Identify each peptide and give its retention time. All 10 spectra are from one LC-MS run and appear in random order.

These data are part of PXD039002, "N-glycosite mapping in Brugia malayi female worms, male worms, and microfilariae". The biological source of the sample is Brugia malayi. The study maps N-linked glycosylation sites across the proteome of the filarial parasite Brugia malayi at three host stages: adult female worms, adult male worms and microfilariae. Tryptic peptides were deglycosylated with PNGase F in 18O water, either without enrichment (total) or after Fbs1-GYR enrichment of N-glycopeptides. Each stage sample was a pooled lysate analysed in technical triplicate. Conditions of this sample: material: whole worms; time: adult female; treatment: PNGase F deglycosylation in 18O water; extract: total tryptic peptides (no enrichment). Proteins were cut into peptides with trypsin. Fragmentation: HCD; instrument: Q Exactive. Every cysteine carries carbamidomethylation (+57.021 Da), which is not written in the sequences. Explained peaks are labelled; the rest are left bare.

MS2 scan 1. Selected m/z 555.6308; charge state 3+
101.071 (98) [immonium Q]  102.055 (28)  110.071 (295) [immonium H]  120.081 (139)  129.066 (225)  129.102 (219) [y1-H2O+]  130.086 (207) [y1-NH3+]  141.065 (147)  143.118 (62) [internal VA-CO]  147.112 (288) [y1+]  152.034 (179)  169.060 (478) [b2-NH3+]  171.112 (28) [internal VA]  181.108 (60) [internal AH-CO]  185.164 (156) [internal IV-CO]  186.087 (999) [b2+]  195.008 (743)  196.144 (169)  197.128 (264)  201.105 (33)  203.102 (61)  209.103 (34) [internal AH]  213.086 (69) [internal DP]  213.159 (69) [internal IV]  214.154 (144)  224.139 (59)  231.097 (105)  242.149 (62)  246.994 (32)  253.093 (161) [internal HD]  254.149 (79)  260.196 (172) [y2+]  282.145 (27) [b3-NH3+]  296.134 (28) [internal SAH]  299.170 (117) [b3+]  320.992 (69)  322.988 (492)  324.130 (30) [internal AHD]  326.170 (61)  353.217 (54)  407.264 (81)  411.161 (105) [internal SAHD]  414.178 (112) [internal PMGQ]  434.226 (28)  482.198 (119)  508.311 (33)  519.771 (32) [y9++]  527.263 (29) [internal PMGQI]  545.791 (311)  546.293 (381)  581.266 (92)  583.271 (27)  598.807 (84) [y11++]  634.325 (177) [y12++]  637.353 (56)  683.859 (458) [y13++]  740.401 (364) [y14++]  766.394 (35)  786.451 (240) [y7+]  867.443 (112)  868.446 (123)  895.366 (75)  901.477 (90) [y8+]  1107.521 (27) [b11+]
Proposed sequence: GQIVASAHDPMGQIIK
How sure: 0.99
Likely co-fragmented peptide: QLTEETFLK, 2+, precursor 554.80. Ions: 242.15 (b2+), 407.26 (y3+), 508.31 (y4+), 637.35 (y5+), 766.39 (y6+), 867.44 (y7+)
tR = 60.7 min

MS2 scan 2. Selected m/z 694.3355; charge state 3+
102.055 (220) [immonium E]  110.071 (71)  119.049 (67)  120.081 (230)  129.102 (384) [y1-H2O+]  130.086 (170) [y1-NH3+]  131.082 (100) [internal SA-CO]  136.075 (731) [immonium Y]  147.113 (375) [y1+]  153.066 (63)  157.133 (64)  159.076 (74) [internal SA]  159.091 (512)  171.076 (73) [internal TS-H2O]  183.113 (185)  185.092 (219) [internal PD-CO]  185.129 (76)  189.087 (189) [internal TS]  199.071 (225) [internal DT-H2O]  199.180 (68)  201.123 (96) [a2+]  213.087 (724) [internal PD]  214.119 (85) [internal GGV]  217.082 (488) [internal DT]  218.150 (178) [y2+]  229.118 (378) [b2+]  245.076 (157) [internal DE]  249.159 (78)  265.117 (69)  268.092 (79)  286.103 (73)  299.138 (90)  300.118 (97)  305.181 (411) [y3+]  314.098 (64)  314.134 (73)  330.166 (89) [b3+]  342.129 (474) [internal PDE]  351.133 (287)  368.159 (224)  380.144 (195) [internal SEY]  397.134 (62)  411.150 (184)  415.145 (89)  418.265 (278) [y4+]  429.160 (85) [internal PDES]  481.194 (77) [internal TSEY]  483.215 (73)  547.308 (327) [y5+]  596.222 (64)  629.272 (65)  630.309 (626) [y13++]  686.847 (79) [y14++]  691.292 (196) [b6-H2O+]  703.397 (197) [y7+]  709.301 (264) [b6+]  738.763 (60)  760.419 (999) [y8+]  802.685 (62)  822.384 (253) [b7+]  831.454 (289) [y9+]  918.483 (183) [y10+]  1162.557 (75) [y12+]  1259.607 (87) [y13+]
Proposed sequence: IDTSEYLPDESAGGVELSAK
How sure: 0.99
tR = 78.2 min

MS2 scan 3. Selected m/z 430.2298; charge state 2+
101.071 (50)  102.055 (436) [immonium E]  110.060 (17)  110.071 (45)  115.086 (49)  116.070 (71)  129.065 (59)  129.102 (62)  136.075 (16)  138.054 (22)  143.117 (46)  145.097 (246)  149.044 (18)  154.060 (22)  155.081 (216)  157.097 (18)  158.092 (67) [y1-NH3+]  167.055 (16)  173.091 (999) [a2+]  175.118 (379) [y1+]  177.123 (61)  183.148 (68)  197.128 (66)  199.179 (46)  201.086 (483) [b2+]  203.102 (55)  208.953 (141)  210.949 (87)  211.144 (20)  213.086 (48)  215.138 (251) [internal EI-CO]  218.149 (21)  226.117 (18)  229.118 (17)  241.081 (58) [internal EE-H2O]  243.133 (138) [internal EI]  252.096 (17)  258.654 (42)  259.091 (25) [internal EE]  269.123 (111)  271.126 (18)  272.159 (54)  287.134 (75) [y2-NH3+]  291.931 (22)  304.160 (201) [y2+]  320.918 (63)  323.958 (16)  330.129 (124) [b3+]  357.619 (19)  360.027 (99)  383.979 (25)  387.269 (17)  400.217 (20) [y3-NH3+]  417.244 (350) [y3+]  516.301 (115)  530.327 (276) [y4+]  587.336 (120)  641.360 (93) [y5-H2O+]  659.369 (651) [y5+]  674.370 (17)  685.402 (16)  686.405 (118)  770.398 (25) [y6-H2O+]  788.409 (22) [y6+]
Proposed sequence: AEEIIER
How sure: 0.99
tR = 32.2 min

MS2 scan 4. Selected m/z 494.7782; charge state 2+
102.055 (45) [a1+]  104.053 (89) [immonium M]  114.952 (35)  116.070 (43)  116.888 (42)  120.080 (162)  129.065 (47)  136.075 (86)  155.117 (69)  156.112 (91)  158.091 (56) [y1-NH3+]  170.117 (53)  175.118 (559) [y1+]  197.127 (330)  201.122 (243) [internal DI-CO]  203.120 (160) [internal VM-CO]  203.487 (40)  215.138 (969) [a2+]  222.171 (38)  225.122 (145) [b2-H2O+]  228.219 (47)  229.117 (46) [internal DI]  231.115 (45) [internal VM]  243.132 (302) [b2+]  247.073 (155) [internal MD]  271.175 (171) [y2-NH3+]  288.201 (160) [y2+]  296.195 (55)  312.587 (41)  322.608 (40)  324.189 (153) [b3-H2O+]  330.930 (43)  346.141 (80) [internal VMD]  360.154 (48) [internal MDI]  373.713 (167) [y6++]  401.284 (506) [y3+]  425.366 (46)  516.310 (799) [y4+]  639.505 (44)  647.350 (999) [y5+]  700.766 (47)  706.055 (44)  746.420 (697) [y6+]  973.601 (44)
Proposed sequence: ELVMDILR
How sure: 0.99
tR = 85.1 min

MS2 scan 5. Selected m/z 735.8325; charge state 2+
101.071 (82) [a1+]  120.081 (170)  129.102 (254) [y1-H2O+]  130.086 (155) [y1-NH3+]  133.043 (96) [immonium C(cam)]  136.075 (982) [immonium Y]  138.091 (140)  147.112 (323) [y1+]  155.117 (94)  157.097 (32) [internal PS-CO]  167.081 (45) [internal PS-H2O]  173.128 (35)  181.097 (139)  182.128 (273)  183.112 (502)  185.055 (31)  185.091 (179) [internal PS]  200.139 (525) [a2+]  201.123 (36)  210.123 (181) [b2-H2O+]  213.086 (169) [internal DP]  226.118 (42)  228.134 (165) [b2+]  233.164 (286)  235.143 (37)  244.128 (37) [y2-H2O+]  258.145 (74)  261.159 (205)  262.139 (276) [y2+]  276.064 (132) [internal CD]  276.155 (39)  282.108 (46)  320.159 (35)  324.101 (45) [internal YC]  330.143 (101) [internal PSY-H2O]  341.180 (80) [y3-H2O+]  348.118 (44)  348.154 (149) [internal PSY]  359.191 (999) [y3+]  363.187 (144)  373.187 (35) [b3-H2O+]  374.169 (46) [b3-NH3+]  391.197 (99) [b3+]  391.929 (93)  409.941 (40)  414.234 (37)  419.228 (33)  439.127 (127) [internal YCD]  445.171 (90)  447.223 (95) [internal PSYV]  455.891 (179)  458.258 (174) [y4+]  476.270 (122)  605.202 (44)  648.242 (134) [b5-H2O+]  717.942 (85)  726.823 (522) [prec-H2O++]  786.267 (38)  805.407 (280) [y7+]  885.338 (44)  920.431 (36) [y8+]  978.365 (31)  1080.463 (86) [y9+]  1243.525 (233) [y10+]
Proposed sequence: QVYCDPSYVPDK
How sure: 0.99
tR = 48.9 min

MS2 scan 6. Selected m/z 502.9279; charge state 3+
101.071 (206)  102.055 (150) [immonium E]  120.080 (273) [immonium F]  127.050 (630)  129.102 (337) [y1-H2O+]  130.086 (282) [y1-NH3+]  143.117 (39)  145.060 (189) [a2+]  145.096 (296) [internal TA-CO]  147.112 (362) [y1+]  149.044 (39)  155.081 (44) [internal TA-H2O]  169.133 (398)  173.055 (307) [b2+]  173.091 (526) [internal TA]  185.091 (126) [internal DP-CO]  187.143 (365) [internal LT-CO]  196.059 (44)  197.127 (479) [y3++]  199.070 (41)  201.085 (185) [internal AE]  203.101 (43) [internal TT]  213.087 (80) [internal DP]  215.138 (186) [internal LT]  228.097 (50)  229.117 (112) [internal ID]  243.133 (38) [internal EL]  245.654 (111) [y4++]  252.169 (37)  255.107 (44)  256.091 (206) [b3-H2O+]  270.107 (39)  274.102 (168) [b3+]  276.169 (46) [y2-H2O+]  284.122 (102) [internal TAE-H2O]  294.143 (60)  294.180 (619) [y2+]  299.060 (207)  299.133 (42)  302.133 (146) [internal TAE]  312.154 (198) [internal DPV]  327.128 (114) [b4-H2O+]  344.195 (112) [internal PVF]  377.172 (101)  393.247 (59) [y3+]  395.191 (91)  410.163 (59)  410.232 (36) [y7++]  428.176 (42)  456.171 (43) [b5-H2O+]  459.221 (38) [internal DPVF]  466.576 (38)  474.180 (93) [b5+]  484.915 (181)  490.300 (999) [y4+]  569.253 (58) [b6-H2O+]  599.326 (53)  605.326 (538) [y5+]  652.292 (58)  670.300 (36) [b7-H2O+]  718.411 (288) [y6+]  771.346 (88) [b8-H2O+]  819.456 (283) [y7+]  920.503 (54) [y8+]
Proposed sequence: GDTAELTTIDPVFK
How sure: 0.99
tR = 84.4 min

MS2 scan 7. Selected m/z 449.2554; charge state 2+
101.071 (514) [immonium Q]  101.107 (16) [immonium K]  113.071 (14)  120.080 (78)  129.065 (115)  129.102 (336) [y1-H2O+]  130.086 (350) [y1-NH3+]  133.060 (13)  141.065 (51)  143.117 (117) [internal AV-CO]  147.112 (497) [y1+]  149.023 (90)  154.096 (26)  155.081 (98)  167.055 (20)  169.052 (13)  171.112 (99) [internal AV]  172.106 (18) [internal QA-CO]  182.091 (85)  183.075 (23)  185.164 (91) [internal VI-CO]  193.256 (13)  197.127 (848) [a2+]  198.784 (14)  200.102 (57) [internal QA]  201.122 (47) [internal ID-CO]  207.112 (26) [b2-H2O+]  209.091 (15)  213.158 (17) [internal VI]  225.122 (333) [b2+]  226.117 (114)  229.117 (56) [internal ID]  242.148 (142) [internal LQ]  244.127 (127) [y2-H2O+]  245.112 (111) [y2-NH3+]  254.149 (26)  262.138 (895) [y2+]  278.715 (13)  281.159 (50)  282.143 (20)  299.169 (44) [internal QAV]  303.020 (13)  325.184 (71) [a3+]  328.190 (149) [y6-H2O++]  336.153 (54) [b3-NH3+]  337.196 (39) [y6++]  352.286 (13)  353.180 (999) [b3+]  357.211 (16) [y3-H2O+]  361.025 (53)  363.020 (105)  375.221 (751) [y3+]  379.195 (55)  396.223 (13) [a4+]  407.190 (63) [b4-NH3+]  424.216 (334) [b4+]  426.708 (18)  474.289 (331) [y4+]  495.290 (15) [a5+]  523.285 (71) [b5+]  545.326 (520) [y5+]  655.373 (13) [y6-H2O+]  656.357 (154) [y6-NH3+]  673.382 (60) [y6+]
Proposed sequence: [-17.0265]-QLQAVIDK
How sure: 0.99
tR = 72.4 min

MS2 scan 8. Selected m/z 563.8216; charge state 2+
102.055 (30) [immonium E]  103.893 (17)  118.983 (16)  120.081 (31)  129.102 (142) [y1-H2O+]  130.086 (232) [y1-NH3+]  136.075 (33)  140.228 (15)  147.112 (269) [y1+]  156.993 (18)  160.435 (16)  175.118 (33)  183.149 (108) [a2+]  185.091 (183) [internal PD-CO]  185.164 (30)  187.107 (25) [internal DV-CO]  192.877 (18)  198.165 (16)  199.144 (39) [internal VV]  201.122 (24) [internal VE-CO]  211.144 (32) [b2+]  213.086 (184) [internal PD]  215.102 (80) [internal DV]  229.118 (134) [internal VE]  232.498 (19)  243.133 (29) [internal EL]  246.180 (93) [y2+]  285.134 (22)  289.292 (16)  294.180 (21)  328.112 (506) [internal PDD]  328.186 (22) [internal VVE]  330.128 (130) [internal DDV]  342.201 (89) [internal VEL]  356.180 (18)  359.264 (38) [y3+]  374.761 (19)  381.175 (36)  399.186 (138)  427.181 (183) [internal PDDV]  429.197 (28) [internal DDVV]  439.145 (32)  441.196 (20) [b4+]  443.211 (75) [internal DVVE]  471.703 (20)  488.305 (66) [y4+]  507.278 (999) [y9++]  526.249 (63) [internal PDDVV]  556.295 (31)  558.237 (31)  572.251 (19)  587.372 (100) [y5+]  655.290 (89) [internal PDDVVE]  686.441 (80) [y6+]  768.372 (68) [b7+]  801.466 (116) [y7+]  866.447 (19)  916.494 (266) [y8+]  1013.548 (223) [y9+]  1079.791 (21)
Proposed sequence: IPDDVVELVK
How sure: 0.99
tR = 75.6 min

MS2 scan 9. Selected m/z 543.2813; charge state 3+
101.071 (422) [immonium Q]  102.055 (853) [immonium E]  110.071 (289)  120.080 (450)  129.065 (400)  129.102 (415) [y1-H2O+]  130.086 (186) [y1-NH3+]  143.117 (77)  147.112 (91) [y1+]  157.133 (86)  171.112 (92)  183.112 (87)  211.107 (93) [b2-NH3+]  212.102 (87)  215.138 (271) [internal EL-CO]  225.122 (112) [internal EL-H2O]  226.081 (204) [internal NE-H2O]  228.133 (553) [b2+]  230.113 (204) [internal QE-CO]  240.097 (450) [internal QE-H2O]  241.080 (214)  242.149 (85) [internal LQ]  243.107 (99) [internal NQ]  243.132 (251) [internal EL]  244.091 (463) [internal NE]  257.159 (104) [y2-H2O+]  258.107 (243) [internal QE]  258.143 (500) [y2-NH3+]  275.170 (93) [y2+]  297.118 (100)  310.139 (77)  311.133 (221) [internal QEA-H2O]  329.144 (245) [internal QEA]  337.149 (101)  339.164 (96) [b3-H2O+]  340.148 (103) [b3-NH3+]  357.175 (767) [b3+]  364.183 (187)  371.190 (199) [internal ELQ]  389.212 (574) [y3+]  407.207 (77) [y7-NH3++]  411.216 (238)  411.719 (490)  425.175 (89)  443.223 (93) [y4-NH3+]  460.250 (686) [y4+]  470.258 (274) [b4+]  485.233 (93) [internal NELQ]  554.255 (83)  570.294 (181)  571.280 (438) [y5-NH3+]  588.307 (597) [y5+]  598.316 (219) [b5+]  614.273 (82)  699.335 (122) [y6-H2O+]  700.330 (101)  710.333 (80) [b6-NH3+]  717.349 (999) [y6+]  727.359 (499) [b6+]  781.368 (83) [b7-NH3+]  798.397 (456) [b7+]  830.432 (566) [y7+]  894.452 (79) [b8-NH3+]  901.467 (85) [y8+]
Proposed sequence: INELQEALEQANQK
How sure: 0.99
tR = 72.3 min

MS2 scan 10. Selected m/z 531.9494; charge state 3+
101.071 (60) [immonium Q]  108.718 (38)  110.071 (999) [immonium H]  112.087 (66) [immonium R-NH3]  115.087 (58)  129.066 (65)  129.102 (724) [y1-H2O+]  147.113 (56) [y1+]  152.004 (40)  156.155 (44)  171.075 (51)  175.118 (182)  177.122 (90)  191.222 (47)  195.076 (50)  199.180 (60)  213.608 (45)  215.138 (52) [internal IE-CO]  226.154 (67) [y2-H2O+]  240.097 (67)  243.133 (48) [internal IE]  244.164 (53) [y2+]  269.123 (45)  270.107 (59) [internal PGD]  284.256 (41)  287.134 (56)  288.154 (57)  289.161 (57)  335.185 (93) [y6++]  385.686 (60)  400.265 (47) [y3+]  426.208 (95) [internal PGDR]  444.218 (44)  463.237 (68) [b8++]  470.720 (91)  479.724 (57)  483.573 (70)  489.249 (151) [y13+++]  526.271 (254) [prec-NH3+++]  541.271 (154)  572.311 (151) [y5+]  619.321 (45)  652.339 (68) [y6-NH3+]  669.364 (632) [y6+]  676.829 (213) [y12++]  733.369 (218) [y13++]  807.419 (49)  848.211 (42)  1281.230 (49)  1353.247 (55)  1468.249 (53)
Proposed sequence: KIEQTSTHPGDRPK
How sure: 0.99
tR = 16.0 min